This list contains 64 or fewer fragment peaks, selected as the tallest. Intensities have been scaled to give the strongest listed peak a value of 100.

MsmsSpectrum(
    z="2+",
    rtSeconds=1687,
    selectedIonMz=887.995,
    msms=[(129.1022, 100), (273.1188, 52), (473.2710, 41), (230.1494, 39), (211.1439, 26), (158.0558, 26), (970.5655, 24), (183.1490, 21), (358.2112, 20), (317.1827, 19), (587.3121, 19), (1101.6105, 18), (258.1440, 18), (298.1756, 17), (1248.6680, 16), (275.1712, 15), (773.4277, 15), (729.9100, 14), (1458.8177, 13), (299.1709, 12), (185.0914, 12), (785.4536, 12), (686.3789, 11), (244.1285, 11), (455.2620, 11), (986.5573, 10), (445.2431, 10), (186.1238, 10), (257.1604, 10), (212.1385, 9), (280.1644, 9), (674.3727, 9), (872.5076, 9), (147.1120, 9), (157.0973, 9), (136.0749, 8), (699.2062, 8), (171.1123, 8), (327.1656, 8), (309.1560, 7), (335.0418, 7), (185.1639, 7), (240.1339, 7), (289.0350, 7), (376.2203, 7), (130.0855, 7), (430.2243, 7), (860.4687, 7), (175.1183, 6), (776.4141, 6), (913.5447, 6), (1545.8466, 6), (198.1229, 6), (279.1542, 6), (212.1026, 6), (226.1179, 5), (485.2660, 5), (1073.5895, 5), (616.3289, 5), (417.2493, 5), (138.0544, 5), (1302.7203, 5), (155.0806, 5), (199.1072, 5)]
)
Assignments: 147.1120 y1 | 275.1712 y2 | 376.2203 y3 | 473.2710 y4 | 587.3121 y5 | 686.3789 y6 | 785.4536 y7 | 913.5447 y8 | 970.5655 y9 | 1101.6105 y10 | 1248.6680 y11 | 1458.8177 y13 | 729.9100 y13^2 | 1545.8466 y14 | 773.4277 y14^2 | 230.1494 b2 | 317.1827 b3 | 1302.7203 b12 | 129.1022 y1-18 | 130.0855 y1-17 | 257.1604 y2-18 | 258.1440 y2-17 | 358.2112 y3-18 | 455.2620 y4-18 | 616.3289 y11-17^2 | 212.1385 b2-18 | 299.1709 b3-18 | 157.0973 SP-28 internal | 171.1123 PT-28 internal | 183.1490 PL-28 internal | 185.0914 SP internal | 186.1238 GK internal | 199.1072 PT internal | 211.1439 PL internal | 212.1026 NP internal | 280.1644 SPL-18 internal | 298.1756 SPL internal | 309.1560 PTQ-18 internal | 327.1656 PTQ internal | 445.2431 SPLF internal | 674.3727 PLFMGK internal
Plausible peptides:
  TKSPLFMGKVVNPTQK | high
Modified residues: none
Explained intensity: 74%
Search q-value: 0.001
Observed mass: 1773.975 Da
Residues whose order the peaks leave open: T1-K2, P4-L5

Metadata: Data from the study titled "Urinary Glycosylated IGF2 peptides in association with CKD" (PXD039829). Taxonomy: Homo sapiens. Conditions of this sample: material: urine; method: CE-MS/MS, Orbitrap Velos, positive mode, HCD. No enzymatic digestion preceded the measurement of these peptides.